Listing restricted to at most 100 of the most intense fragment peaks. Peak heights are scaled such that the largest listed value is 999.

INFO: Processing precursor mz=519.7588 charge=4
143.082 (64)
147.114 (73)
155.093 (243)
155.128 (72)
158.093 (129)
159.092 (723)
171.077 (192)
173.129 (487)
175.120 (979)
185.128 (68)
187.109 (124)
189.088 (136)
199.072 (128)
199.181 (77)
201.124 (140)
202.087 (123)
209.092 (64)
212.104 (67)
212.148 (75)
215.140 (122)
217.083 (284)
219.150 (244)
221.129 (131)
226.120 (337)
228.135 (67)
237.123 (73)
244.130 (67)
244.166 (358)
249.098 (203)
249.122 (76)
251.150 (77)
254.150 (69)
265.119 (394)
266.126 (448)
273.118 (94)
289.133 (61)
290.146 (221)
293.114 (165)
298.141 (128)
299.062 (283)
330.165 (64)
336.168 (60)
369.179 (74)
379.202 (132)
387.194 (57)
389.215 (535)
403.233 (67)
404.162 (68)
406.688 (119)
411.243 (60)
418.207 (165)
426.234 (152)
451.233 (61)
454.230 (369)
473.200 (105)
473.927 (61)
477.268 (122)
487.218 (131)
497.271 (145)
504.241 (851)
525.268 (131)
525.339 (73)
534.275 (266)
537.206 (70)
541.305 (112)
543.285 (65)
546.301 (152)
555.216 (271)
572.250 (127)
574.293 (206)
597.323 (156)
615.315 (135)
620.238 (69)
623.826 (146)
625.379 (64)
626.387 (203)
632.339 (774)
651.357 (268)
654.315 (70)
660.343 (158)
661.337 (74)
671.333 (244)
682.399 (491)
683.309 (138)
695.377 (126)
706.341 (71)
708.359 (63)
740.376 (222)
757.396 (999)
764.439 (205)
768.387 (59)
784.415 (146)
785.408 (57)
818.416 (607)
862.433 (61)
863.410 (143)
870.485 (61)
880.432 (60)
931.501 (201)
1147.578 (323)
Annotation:
y1	175.120
y4	504.241
y5	632.339
Imm-W	159.092
y6	818.416
y3	389.215
b2	266.126
y9	1147.578
b5	555.216
y2	290.146
y9++	574.293
b2-NH3	249.098
y7	931.501
y10++	623.826
b6	683.309
y5-NH3	615.315
y4-NH3	487.218
y1-NH3	158.093
b7-H2O++	406.688
y2-NH3	273.118
b5-H2O	537.206
internal SEL	330.165
y14++	862.433
Best hit: HQSSDKFVSELWKDVDR
Estimated confidence: very strong, 99%
Mods: none
Chemical formula: C91H138N26O30
Calculated mass: 2075.0072 Da
Precursor error: -0.5 ppm
Intensity explained: 39%
Cleavages seen: 13 of 16
From protein: Myosin-9 (MYH9, P35579)
Protein positions: 601-617
Protein's organism: Homo sapiens
Measured neutral mass: 2075.006 Da
Order not shown by the fragments: H1-Q2, S4-D5, S9-E10

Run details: The sample originates from Homo sapiens. Experimental condition: material: cultured colon cancer cells; method: Q Exactive LC-MS/MS. Peptides were fragmented with HCD.